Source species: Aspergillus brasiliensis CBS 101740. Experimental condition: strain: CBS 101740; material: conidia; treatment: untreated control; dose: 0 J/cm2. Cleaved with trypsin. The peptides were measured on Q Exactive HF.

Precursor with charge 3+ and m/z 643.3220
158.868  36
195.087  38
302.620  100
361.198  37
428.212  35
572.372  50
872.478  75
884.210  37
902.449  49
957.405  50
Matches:
* GHLTAM[+15.9949]TGDGVNDAPSLKK [tentative, 60%]
Precursor neutral mass: 1926.944 Da
What each peak is: {"195.09": "b2", "572.37": "y5", "872.48": "y8", "957.41": "b10"}